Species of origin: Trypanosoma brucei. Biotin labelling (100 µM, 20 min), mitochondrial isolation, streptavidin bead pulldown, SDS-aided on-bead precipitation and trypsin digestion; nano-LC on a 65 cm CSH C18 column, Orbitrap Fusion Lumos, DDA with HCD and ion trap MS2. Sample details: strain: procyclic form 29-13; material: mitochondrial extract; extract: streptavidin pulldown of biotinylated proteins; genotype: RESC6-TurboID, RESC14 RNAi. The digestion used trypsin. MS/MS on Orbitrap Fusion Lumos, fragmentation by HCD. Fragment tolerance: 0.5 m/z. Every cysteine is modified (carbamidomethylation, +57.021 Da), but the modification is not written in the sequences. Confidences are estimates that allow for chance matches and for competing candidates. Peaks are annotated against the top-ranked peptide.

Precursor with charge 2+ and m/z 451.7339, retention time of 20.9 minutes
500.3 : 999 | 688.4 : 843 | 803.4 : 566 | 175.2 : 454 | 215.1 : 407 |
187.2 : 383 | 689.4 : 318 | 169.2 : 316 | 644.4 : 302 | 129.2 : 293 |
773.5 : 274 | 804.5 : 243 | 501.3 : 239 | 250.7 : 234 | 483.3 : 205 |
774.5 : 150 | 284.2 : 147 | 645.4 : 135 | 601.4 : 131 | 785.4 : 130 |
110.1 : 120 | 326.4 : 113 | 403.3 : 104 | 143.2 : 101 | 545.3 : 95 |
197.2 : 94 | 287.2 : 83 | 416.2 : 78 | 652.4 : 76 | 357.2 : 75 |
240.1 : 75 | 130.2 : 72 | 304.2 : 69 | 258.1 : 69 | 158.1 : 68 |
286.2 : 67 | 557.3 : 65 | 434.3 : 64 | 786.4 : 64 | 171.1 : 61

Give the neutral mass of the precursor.
It comes to 901.453 Da, via (m/z − 1.00728) × 2.

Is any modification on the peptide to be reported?
None.

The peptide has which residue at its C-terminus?
R, that is, arginine.

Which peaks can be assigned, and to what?
mz,ion
175.2,y1
304.2,y2
500.3,y4
250.7,y4++
601.4,y5
688.4,y6
803.4,y7
215.1,b2
158.1,y1-NH3
286.2,y2-H2O
287.2,y2-NH3
483.3,y4-NH3
785.4,y7-H2O
197.2,b2-H2O
284.2,b3-H2O
187.2,a2
403.3,y3 or b4
501.3,y4 13C
689.4,y6 13C
804.5,y7 13C

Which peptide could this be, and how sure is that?
- VDSTPVER	0.99

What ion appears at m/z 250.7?
The peak at m/z 250.7 is y4++: the last 4 residues (PVER), charge 2+.

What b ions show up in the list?
b2.

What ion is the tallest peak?
That peak, m/z 500.3, is y4: the last 4 residues (PVER), charge 1+.

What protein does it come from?
Uncharacterized protein (Tb11.39.0010, Q386X1), residues 24 to 31.